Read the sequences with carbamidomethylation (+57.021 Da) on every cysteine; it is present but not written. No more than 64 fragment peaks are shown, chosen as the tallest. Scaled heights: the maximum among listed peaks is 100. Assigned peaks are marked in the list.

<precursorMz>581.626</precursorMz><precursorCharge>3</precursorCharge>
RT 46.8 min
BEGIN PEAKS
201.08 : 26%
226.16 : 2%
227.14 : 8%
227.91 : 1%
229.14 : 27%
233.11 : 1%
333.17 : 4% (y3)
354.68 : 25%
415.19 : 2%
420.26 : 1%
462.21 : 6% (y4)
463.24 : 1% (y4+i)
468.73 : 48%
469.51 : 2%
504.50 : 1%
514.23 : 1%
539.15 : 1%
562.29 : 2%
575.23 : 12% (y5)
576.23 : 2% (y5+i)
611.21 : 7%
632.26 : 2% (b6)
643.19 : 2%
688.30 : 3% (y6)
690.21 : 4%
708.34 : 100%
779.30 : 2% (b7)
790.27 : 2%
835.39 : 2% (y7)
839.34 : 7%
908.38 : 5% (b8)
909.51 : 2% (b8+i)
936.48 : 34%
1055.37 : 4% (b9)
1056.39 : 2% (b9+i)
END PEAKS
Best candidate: KVSDSDFEFILETGR [fairly high, 90%]
Modifications: none; Elemental formula: C77H119N19O27; Calculated mass: 1741.8523 Da; Intensity explained: 13%; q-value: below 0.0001; Precursor neutral mass: 1741.856 Da; Order not shown by the fragments: K1-D6, T13-R15

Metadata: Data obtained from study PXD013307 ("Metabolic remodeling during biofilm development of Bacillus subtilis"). Source species: Bacillus subtilis subsp. subtilis NCIB 3610 = ATCC 6051 = DSM 10. The sample: strain: NCIB 3610; material: pellicle biofilm cells; time: 32 h. The sample was digested using trypsin. The experiment used HCD for fragmentation. Low-resolution MS/MS; allow 0.5 m/z on fragment masses.